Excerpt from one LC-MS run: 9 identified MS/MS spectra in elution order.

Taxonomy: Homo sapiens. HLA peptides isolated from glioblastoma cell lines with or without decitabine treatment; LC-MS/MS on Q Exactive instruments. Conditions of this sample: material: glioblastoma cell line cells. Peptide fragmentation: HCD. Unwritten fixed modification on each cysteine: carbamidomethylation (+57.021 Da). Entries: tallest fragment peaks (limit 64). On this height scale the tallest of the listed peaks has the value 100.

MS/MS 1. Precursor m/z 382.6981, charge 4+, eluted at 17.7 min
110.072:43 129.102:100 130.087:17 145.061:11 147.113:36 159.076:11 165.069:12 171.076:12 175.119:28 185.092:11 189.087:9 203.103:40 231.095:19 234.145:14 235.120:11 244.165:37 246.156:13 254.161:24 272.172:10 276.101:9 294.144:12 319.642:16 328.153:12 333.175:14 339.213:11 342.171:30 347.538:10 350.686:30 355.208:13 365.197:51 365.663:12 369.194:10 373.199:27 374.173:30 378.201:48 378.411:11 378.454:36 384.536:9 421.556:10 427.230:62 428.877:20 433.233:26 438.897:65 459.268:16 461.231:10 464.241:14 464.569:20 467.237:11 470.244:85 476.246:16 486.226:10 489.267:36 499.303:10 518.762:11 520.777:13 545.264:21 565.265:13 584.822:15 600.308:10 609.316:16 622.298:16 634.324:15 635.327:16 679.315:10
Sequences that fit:
- TEEKERPEREPK - 0.99
Modifications: none | Formula: C63H106N20O24 | Calculated monoisotopic mass: 1526.7689 Da | Precursor mass error: -3.7 ppm | Taxon: Homo sapiens
Interpreted peaks: y1-H2O (129.102); y1-NH3 (130.087); y1 (147.113); a2 (203.103); b2 (231.095); y2 (244.165); y6-H2O++ (369.194); y6++ (378.201); b10+++ (428.877); y10+++ (433.233); b11+++ (461.231); y11+++ (476.246); y8++ (520.777); y9++ (584.822)

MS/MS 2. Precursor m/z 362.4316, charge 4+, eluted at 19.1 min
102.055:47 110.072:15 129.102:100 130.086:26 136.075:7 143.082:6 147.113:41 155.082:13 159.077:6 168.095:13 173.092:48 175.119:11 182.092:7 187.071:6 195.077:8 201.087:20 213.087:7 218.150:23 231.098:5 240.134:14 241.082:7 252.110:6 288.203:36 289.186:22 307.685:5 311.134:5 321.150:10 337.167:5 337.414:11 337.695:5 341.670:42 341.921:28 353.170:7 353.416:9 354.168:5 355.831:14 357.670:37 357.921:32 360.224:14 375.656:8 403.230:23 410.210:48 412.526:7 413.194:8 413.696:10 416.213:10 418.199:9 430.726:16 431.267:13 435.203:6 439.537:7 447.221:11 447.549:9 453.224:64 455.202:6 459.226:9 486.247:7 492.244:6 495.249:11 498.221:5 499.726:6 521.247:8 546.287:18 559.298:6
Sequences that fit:
- AEEKEGEKDAAAAK - 0.99
Modifications: none | Formula: C59H99N17O25 | Calculated monoisotopic mass: 1445.6998 Da | Precursor mass error: -1.7 ppm | Taxon: Homo sapiens
Interpreted peaks: immonium E (102.055); y1-H2O (129.102); y1-NH3 (130.086); y1 (147.113); a2 (173.092); b2 (201.087); y2 (218.150); y3 (289.186); y7++ (337.695); y4 (360.224); y12+++ (416.213); y9++ (430.726); y13+++ (459.226); y10-H2O++ (486.247); y10++ (495.249); b9-H2O++ (499.726); y6 (546.287); y11++ (559.298)

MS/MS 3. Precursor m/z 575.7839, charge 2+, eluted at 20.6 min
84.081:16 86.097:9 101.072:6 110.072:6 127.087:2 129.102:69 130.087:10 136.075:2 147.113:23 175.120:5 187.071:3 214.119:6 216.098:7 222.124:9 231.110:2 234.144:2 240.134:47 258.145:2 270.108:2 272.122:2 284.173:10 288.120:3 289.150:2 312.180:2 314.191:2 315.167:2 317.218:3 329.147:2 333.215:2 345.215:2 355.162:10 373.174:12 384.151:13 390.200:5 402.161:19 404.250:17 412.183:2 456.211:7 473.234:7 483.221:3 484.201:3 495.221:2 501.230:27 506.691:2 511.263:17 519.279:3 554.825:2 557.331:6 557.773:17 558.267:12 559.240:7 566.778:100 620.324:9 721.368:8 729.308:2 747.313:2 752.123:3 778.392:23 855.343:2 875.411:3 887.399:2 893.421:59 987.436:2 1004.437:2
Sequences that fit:
- EKDGTTDSGIK - 0.99
Modifications: none | Formula: C46H79N13O21 | Calculated monoisotopic mass: 1149.5513 Da | Precursor mass error: +1.7 ppm | Taxon: Homo sapiens
Interpreted peaks: immonium K-NH3 (84.081); immonium L/I (86.097); y1-H2O (129.102); y1-NH3 (130.087); y1 (147.113); b2-H2O (240.134); b2 (258.145); y3 (317.218); b3-H2O (355.162); b3 (373.174); y4 (404.250); b4-H2O (412.183); y10++ (511.263); y5 (519.279); parent-H2O++ (566.778); y6 (620.324); y7 (721.368); b7-H2O (729.308); b7 (747.313); y8 (778.392); y9-H2O (875.411); y9 (893.421); b10-NH3 (987.436); b10 (1004.437)

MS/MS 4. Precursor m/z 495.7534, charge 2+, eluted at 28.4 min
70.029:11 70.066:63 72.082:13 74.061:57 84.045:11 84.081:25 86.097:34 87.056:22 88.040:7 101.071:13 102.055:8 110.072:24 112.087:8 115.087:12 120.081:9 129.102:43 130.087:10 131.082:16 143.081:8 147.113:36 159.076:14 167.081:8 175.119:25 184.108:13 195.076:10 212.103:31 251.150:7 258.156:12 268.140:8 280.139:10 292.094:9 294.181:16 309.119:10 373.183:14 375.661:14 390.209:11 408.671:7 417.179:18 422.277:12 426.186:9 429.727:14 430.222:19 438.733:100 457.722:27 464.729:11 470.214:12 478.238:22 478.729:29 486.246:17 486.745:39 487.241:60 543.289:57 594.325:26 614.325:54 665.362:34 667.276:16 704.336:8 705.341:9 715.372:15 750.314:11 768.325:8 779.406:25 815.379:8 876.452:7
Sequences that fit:
- NPNAGDKFK - 0.99
Modifications: none | Formula: C43H67N13O14 | Calculated monoisotopic mass: 989.4930 Da | Precursor mass error: -0.8 ppm | Taxon: Homo sapiens
Interpreted peaks: immonium P (70.066); immonium K-NH3 (84.081); a1 (87.056); immonium D (88.040); immonium F (120.081); y1-H2O (129.102); y1-NH3 (130.087); y1 (147.113); a2 (184.108); b2-NH3 (195.076); b2 (212.103); y2 (294.181); b3-NH3 (309.119); y7++ (390.209); y3 (422.277); y8-H2O++ (429.727); y8-NH3++ (430.222); y8++ (438.733); parent-H2O++ (486.745); parent-NH3++ (487.241); y5 (594.325); y6 (665.362); y7 (779.406); y8 (876.452)

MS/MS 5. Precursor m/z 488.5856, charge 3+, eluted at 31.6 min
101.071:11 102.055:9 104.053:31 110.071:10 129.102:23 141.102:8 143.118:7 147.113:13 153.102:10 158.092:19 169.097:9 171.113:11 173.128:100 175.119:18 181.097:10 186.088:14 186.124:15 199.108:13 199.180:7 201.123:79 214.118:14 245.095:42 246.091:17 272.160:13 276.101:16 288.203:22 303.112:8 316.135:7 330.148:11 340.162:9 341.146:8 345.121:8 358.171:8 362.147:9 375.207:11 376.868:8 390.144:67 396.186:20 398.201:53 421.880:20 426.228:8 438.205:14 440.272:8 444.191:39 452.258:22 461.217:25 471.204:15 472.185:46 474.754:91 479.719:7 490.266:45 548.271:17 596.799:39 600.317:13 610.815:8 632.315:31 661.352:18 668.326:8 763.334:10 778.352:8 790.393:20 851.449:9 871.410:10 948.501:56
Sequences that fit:
- TVAPM(+15.99)PPAQDHKR - 0.99
Modifications: oxidation on M5 | Formula: C62H102N20O19S | Calculated monoisotopic mass: 1462.7351 Da | Precursor mass error: -0.1 ppm | Taxon: Homo sapiens
Interpreted peaks: immonium Q (101.071); immonium M (104.053); immonium H (110.071); y1-NH3 (158.092); a2 (173.128); y1 (175.119); b2 (201.123); b3 (272.160); y10+++ (398.201); y11+++ (421.880); y7++ (426.228); y3 (440.272); y8++ (474.754); y9++ (548.271); y10++ (596.799); y11-CH4SO++ (600.317); y11++ (632.315); y7 (851.449); y8 (948.501)

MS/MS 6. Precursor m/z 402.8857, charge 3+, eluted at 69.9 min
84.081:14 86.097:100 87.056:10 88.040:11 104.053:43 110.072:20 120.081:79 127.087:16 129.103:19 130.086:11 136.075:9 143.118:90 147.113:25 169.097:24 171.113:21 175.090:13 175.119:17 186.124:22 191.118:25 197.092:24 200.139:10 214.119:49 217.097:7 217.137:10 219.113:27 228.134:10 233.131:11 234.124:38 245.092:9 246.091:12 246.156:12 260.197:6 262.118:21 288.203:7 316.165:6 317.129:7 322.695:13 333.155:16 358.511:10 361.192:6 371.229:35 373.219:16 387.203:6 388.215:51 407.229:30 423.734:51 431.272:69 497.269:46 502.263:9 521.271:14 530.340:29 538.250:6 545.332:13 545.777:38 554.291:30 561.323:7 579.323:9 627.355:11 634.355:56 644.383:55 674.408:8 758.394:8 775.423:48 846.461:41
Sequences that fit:
- VNFAMNVGKAR - 0.99
Modifications: none | Formula: C52H87N17O14S | Calculated monoisotopic mass: 1205.6339 Da | Precursor mass error: +1.1 ppm | Taxon: Homo sapiens
Interpreted peaks: immonium K-NH3 (84.081); immonium N (87.056); immonium M (104.053); immonium F (120.081); y1 (175.119); a2 (186.124); internal FA-CO (191.118); b2-NH3 (197.092); internal KA (200.139); b2 (214.119); internal FA (219.113); internal NF-CO (234.124); internal MN (246.091); y2 (246.156); internal NF (262.118); internal AMN (317.129); y6++ (322.695); internal NFA (333.155); y7++ (388.215); y8++ (423.734); y4 (431.272); y9++ (497.269); y5 (530.340); y10-NH3++ (545.777); y10++ (554.291); y6-NH3 (627.355); y6 (644.383); y7-NH3 (758.394); y7 (775.423); y8 (846.461)

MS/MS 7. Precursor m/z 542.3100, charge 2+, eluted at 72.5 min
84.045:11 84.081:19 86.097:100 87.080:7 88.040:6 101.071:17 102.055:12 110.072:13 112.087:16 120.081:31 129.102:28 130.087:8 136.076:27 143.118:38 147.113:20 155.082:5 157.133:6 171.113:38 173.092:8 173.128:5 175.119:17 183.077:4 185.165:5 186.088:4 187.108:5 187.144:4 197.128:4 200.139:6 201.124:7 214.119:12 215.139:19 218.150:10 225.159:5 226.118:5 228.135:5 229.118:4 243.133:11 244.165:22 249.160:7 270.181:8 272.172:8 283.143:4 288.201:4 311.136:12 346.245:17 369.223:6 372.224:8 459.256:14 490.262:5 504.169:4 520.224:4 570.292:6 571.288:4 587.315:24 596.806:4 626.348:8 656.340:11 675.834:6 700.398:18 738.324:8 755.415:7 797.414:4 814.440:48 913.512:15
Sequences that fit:
- GLVNLQSGAPK - 0.99
Modifications: none | Formula: C47H82N14O15 | Calculated monoisotopic mass: 1082.6084 Da | Precursor mass error: -2.7 ppm | Taxon: Homo sapiens
Interpreted peaks: immonium Q-NH3 (84.045); immonium K-NH3 (84.081); immonium L/I (86.097); immonium Q (101.071); y1-H2O (129.102); y1-NH3 (130.087); a2 (143.118); y1 (147.113); b2 (171.113); internal NL-CO (200.139); internal VN (214.119); internal GAP (226.118); internal NL (228.135); y2 (244.165); b3 (270.181); y4 (372.224); y5 (459.256); y6-NH3 (570.292); y6 (587.315); y7 (700.398); y8-NH3 (797.414); y8 (814.440); y9 (913.512)

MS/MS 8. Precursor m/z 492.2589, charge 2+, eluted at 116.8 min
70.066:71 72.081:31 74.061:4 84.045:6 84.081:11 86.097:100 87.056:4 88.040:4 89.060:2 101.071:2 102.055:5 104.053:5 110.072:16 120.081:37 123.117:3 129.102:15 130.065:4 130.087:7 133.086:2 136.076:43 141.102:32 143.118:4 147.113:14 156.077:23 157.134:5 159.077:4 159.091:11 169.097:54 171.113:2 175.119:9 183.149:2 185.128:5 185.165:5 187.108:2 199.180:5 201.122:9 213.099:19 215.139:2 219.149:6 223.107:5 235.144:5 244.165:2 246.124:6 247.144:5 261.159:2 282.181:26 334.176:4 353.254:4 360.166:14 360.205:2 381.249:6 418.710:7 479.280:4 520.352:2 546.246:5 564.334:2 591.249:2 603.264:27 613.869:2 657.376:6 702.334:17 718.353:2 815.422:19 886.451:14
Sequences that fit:
- PALVGWFGH - 0.99
Modifications: none | Formula: C49H66N12O10 | Calculated monoisotopic mass: 982.5025 Da | Precursor mass error: +0.8 ppm | Taxon: Homo sapiens
Interpreted peaks: immonium P (70.066); immonium V (72.081); immonium L/I (86.097); immonium H (110.072); immonium F (120.081); a2 (141.102); y1 (156.077); internal AL-CO (157.134); immonium W (159.091); b2 (169.097); internal AL (185.128); y2 (213.099); b3 (282.181); a4 (353.254); y3 (360.166); b4 (381.249); y4 (546.246); y5 (603.264); y6 (702.334); y7 (815.422); y8 (886.451)

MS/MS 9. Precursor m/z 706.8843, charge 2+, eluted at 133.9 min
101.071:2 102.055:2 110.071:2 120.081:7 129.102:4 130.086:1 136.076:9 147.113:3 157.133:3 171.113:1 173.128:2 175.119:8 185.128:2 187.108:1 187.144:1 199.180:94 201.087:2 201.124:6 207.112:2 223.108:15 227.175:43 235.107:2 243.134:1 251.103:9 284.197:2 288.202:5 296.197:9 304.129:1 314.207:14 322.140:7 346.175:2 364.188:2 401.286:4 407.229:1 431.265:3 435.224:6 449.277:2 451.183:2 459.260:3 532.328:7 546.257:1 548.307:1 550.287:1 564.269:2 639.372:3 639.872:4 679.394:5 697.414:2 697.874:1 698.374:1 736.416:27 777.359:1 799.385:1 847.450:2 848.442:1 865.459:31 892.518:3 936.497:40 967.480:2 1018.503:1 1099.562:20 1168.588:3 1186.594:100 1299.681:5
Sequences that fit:
- IISYAQ(+0.98)GFMLLR - 0.99
Modifications: deamidation on Q6 | Formula: C66H105N15O17S | Calculated monoisotopic mass: 1411.7534 Da | Precursor mass error: +0.5 ppm | Taxon: Homo sapiens
Interpreted peaks: immonium F (120.081); immonium Y (136.076); internal IS-CO (173.128); y1 (175.119); a2 (199.180); internal AQ(+0.98) (201.087); internal IS (201.124); internal YA-CO (207.112); internal SY-CO (223.108); b2 (227.175); internal YA (235.107); internal SY (251.103); y2 (288.202); b3-H2O (296.197); internal SYA-H2O (304.129); b3 (314.207); internal SYA (322.140); internal ISY-H2O (346.175); internal ISY (364.188); y3 (401.286); internal ISYA (435.224); internal SYAQ(+0.98) (451.183); b4-H2O (459.260); y4 (532.328); b5 (548.307); y9++ (550.287); y5 (679.394); parent-H2O++ (697.874); parent-NH3++ (698.374); y6 (736.416); y7 (865.459); y8 (936.497); y9 (1099.562); y10-H2O (1168.588); y10 (1186.594); y11 (1299.681)